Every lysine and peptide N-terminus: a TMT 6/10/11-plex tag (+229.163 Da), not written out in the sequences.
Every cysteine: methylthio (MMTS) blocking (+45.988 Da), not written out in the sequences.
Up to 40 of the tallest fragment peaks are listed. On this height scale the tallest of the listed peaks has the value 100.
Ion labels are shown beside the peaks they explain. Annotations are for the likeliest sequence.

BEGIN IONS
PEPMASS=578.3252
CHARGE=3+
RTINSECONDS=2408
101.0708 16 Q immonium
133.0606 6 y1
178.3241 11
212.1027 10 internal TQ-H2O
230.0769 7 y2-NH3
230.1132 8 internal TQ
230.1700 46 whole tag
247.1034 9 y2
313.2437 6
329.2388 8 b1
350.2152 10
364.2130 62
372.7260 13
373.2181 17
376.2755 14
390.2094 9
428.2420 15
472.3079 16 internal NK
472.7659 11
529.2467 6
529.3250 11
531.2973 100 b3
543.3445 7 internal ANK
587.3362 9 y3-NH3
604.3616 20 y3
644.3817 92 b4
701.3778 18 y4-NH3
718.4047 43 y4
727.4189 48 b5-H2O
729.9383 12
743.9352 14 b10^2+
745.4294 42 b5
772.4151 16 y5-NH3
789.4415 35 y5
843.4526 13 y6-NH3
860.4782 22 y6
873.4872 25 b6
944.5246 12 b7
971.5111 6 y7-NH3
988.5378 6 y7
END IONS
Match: VSDLTQAANKNN (prob. 0.99)
PTMs: only the fixed ones
Elemental formula: C67[13C]8H127N19[15N]2O25
Precursor error: +1.0 ppm
Cleavages seen: 10 of 11
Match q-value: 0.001
Protein: Desmin (Des, P31001)
Location: 299-310
Species: Mus musculus
Cleavage: one end was not made by the enzyme
Order taken from the database: S2-D3

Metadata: Sample: Mus musculus. Experimental condition: strain: C57BL/6J; material: quadriceps muscle; extract: TiO2 phosphopeptide enrichment (acetyl-lysine flow-through); sex: female; mixed groups: young, aged, aged + Corylin, pooled reference. Digestion: trypsin. These spectra were measured on Orbitrap Fusion Lumos.